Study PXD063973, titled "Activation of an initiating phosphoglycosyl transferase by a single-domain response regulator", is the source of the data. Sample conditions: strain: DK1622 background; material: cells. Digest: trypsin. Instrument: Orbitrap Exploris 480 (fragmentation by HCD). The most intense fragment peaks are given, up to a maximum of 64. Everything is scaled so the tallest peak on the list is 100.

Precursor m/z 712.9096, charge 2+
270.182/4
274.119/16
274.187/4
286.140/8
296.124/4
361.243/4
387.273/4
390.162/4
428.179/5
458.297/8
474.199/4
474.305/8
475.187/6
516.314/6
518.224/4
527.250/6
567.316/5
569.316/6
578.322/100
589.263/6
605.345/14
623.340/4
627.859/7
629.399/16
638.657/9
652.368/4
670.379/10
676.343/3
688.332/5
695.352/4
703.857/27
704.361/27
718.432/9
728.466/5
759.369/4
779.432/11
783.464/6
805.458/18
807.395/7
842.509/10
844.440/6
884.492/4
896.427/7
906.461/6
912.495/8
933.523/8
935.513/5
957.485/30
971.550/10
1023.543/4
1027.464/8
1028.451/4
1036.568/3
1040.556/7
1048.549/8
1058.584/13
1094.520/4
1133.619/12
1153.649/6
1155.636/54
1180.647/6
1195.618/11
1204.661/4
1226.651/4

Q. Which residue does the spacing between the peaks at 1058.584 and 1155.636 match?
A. The distance between the peaks is 97.052, which fits the residue mass of proline (P), 97.053.

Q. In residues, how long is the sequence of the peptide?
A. The peptide is 13 residues long.

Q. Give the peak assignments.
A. 387.27: y(3) +VLR | 516.31: y(4) +E | 629.40: y(5) +L | 728.47: y(6) +V | 842.51: y(7) +N | 971.55: y(8) +E | 1058.58: y(9) +S | 1155.64: y(10) +P | 578.32: y(10)^2 | 627.86: y(11)^2 +V | 270.18: b(3) +LGV | 569.32: y(10)-H2O^2 | 428.18: int. PSEN | 527.25: int. PSENV

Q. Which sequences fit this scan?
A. {"LGVPSENVLEVLR": "99%"}

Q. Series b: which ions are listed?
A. b3.

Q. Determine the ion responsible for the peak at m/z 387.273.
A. m/z 387.273 is assigned as y(3), that is, the last 3 residues (VLR), charge 1+.

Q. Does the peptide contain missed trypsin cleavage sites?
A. No.

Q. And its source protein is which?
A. Protein FrzA (frzA, P43498), residues 27 to 39.